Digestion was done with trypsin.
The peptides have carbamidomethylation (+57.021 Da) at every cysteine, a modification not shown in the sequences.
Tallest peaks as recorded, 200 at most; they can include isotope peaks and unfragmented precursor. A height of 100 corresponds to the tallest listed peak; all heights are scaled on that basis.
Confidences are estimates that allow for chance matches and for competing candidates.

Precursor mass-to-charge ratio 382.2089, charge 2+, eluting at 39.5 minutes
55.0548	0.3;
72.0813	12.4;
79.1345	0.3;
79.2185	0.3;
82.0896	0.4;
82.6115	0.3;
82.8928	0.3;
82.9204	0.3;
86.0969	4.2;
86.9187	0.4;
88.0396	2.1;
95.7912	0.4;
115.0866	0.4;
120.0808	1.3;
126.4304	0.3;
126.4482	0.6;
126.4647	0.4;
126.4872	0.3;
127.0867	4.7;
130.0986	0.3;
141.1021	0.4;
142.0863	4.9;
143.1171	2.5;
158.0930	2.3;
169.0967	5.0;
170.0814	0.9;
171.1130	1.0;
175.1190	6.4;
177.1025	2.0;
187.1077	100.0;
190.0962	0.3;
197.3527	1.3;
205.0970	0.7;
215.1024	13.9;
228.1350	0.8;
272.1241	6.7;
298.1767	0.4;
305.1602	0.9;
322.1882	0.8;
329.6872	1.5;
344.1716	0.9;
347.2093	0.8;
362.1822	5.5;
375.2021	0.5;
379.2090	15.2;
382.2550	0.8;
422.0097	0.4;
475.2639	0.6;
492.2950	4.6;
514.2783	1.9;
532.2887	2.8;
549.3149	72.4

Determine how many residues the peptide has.
7 residues in total.

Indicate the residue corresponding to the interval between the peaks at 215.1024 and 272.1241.
Gap of 57.0217 observed, consistent with residue mass 57.0215 for glycine (G).

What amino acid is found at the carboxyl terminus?
Arginine, i.e. R.

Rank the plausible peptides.
- DVGLGFR [98%]

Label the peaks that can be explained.
72.0813 imm V
86.0969 imm L/I
88.0396 a1
120.0808 imm F
143.1171 internal GL-CO
158.0930 y1-NH3
171.1130 internal GL
175.1190 y1
177.1025 internal GF-CO
187.1077 a2
205.0970 internal GF
215.1024 b2
228.1350 internal GLG
272.1241 b3
305.1602 y2-NH3
322.1882 y2
362.1822 y3-NH3
375.2021 internal GLGF
379.2090 y3
475.2639 y4-NH3
492.2950 y4
532.2887 y5-NH3
549.3149 y5

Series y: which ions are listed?
y1, y2, y3, y4 and y5.

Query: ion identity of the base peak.
The annotation at m/z 187.1077 is a2, which stands for the first 2 residues (DV), charge 1+, minus CO.